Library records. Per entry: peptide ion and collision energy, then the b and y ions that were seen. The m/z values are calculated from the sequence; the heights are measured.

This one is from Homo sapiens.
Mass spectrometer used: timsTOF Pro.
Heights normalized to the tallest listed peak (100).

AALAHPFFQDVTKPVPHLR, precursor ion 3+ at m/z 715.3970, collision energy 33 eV
256.166 54 b3
327.203 31 b4
423.769 35 y7²⁺
464.262 29 b5
522.315 37 y4
523.827 100 y9²⁺
549.772 39 b10²⁺
561.314 30 b6
581.341 54 y10²⁺
621.383 51 y5
649.830 37 b12²⁺
708.383 19 b7
713.878 69 b13²⁺
718.436 76 y6
792.438 38 y13²⁺
840.965 81 y14²⁺
846.531 37 y7
855.451 25 b8
860.464 31 b16²⁺
909.494 33 y15²⁺
945.013 29 y16²⁺
947.578 11 y8
985.536 16 b18²⁺
1046.647 6 y9
1098.537 33 b10
1197.605 11 b11
1289.732 15 y11
1298.653 6 b12

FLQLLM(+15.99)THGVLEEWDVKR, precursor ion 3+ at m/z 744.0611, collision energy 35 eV
259.158 38 y4²⁺
261.160 26 b2
303.214 21 y2
352.198 36 y5²⁺
389.218 78 b3
402.282 32 y3
416.719 39 y6²⁺
481.241 24 y7²⁺
502.302 28 b4
517.309 45 y4
529.279 9 b9²⁺
537.783 30 y8²⁺
587.317 19 y9²⁺
615.386 7 b5
615.828 17 y10²⁺
635.355 18 b11²⁺
684.357 35 y11²⁺
703.389 65 y5
734.881 18 y12²⁺
764.397 16 b13²⁺
808.398 32 y13²⁺
832.431 26 y6
857.437 34 b14²⁺
864.941 100 y14²⁺
921.483 56 y15²⁺
961.474 19 y7
964.485 27 b16²⁺
985.512 61 y16²⁺
1028.532 12 b17²⁺
1042.054 17 y17²⁺
1057.550 11 b9
1074.558 18 y8
1156.618 15 b10
1173.626 24 y9
1230.648 20 y10
1367.707 8 y11
1468.754 8 y12

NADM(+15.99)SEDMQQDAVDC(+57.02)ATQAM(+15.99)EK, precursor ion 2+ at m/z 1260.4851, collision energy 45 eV
423.191 66 y3
448.150 14 b4
494.228 43 y4
622.286 36 y5
664.224 67 b6
723.334 56 y6
779.251 100 b7
794.371 60 y7
954.402 30 y8
1069.429 56 y9
1281.436 83 b11
1354.561 27 y12
1451.541 12 b13
1482.620 29 y13

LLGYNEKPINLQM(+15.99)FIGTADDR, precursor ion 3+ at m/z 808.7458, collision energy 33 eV
227.175 64 b2
284.197 71 b3
447.260 51 b4
521.237 77 y9²⁺
561.303 23 b5
571.814 91 b10²⁺
577.258 48 y5
585.266 71 y10²⁺
628.356 81 b11²⁺
634.279 100 y6
641.808 47 y11²⁺
690.346 39 b6
692.385 89 b12²⁺
698.830 19 y12²⁺
747.363 65 y7
765.903 56 b13²⁺
803.898 51 y14²⁺
839.437 67 b14²⁺
867.946 70 y15²⁺
894.432 68 y8
895.979 12 b15²⁺
932.467 30 y16²⁺
989.489 51 y17²⁺
1041.467 77 y9
1068.046 68 b19²⁺
1071.020 41 y18²⁺
1099.531 44 y19²⁺
1142.620 22 b10
1156.073 10 y20²⁺
1169.526 29 y10
1255.704 28 b11
1282.610 47 y11

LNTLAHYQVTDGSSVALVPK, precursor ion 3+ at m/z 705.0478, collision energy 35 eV
244.166 47 y2
329.182 39 b3
343.234 45 y3
407.216 36 b7²⁺
456.318 13 y4
471.246 32 b8²⁺
513.303 15 b5
520.780 34 b9²⁺
527.355 43 y5
537.295 37 y11²⁺
571.304 28 b10²⁺
626.424 20 y6
628.817 37 b11²⁺
650.362 15 b6
713.456 14 y7
732.391 6 y14²⁺
744.360 28 b14²⁺
800.488 21 y8
800.920 31 y15²⁺
813.425 15 b7
829.413 21 b16²⁺
857.509 27 y9
892.981 38 y17²⁺
941.484 6 b8
943.505 23 y18²⁺
972.536 26 y10
1000.526 100 y19²⁺
1040.552 21 b9
1073.584 27 y11